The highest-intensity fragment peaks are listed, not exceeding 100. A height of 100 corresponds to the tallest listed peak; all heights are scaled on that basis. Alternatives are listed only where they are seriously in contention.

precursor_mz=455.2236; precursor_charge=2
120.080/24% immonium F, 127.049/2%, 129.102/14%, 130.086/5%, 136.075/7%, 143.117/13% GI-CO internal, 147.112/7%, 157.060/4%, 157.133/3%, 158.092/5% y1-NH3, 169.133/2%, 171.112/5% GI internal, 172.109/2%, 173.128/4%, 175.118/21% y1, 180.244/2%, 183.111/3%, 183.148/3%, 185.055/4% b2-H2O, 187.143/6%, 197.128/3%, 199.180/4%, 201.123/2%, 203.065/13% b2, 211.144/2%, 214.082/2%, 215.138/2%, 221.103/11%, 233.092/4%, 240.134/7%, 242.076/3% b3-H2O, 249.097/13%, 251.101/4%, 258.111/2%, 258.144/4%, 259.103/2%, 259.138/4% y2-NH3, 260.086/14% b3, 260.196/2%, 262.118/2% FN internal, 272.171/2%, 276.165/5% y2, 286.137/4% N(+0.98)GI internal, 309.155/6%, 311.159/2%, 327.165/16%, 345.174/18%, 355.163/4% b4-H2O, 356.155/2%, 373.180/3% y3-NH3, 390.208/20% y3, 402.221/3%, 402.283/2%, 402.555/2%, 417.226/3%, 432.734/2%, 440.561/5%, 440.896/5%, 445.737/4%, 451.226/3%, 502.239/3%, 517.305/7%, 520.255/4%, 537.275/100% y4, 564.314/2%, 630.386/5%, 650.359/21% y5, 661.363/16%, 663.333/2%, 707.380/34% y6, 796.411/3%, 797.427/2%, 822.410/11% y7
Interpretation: SN(+0.98)GIFNTR [confident, 99%]
Mods: deamidation on N2
Chemical formula: C38H60N12O14
Error: -2.8 ppm
Backbone bonds with an ion: 7 of 7
Source protein: PIP-1 (spn-4, G5EF02)
Precursor neutral mass: 908.433 Da
Order not fixed by the main ion series: none

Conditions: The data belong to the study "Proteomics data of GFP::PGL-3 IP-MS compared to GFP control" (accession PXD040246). Taxon: Caenorhabditis elegans. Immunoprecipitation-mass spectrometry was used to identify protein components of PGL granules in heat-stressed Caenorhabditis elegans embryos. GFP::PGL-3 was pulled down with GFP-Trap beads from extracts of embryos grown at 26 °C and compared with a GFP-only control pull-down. Sample conditions: material: embryos; treatment: heat stress (26 °C); extract: GFP-Trap immunoprecipitation. The proteins were cleaved with trypsin. The mass spectrometer used was Orbitrap Exploris 480, with HCD as the fragmentation method.